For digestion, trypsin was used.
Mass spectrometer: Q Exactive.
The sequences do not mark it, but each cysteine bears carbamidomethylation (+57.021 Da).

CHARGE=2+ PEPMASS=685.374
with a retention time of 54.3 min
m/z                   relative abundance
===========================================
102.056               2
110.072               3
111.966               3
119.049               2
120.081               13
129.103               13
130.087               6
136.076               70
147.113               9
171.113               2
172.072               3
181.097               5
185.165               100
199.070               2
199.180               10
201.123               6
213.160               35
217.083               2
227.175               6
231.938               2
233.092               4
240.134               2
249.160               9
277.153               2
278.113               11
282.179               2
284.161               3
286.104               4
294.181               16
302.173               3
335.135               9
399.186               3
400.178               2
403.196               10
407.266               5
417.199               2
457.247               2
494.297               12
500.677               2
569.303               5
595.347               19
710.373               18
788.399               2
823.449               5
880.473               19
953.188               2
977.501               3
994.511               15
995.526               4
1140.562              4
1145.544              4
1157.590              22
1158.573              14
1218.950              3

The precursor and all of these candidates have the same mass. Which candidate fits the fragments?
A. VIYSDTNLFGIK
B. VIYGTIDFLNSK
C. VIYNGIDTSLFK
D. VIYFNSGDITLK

VIYNGIDTSLFK, candidate C. A count of matched b and y ions gives 4 for A, 4 for B, 11 for C and 4 for D.

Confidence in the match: firm, 99%
Peak labels: y1 147.113, y2 294.181, y3 407.266, y4 494.297, y5 595.347, y6 710.373, y7 823.449, y8 880.473, y9 994.511, y10 1157.590, b2 213.160, y1-H2O 129.103, y1-NH3 130.087, y2-NH3 277.153, y9-NH3 977.501, y10-NH3 1140.562, a2 185.165, int. GI 171.113, int. NG 172.072, int. DT-H2O 199.070, int. SL 201.123, int. DT 217.083, int. YN 278.113, int. TSL-H2O 284.161, int. TSL 302.173, int. YNG 335.135, int. IDTS 417.199, F immonium 120.081, Y immonium 136.076